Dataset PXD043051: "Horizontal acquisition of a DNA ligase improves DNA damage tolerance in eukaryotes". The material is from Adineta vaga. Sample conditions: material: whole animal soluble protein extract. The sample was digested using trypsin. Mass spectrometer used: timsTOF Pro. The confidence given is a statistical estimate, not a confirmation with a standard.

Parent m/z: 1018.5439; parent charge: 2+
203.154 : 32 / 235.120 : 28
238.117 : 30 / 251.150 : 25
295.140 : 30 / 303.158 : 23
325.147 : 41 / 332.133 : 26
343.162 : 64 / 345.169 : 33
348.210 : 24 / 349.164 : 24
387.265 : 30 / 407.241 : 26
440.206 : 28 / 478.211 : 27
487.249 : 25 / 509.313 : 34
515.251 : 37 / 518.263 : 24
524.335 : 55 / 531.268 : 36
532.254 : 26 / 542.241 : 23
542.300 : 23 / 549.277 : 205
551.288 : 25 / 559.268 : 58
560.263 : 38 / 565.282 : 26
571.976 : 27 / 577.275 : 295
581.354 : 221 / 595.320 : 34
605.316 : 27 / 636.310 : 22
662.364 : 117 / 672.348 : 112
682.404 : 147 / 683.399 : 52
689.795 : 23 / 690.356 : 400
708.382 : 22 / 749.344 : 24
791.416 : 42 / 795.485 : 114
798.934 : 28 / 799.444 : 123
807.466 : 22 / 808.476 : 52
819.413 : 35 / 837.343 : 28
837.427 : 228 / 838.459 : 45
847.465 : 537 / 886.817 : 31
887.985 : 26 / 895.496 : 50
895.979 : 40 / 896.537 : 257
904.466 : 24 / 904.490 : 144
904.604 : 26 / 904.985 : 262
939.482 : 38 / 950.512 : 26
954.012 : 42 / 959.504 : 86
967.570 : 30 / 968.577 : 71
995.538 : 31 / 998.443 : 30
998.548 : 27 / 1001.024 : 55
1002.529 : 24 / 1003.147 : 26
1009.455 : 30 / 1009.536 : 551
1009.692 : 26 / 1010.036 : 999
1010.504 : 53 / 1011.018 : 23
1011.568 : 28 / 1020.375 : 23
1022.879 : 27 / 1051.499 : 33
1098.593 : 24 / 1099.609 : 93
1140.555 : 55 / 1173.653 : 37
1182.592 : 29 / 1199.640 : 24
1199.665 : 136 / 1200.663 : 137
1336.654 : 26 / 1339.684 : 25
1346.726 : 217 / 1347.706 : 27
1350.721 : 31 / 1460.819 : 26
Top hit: EVNPHLFTMATLTGHVIR (confident, 99%)
Calculated mass: 2035.0673 Da | Precursor mass error: +2.9 ppm | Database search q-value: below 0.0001
Ions assigned:
387.265,y3+
524.335,y4+
581.354,y5+
682.404,y6+
795.485,y7+
896.537,y8+
967.570,y9+
1098.593,y10+
1199.665,y11+
1346.726,y12+
798.934,y14++
847.465,y15++
904.490,y16++
954.012,y17++
343.162,b3+
577.275,b5+
690.356,b6+
837.427,b7+
1140.555,b10+
838.459,y15-H2O++
895.496,y16-H2O++
895.979,y16-NH3++
325.147,b3-H2O+
559.268,b5-H2O+
672.348,b6-H2O+
819.413,b7-H2O+
1051.499,b9-H2O+
1336.654,b12-H2O+
549.277,a5+
662.364,a6+
1009.536,precursor-H2O++
1010.036,precursor-NH3++
235.120,internal PH
251.150,internal HL
349.164,internal NPH
407.241,internal GHVI
904.985,y16++ M+1
1200.663,y11+ M+1